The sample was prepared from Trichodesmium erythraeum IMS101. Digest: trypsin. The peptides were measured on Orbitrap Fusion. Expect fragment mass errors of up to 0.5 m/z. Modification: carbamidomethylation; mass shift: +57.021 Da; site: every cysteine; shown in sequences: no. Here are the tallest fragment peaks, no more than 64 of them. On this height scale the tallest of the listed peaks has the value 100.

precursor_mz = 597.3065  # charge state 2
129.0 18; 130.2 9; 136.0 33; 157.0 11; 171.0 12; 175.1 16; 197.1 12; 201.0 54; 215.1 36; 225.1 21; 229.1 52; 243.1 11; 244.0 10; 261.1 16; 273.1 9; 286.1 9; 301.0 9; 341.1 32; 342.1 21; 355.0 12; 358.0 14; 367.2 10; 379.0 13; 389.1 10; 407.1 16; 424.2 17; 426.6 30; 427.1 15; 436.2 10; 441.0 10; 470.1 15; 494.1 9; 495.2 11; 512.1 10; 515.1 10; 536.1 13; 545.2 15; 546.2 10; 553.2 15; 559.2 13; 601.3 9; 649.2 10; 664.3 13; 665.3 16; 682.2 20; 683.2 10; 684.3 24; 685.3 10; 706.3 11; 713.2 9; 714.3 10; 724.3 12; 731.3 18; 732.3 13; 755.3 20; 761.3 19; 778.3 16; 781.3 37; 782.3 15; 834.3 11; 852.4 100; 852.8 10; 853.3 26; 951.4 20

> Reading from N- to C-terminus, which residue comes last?
That is lysine (K).

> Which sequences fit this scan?
ELGLVEEYNK (99%)

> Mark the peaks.
261.1 -> y2, 424.2 -> y3, 553.2 -> y4, 682.2 -> y5, 781.3 -> y6, 951.4 -> y8, 243.1 -> b2, 664.3 -> y5-H2O, 665.3 -> y5-NH3, 225.1 -> b2-H2O, 215.1 -> a2, 136.0 -> Imm-Y, 683.2 -> y5 13C, 782.3 -> y6 13C

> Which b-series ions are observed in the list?
b2.

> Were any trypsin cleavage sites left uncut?
The peptide contains none.

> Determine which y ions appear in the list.
y2, y3, y4, y5, y6 and y8.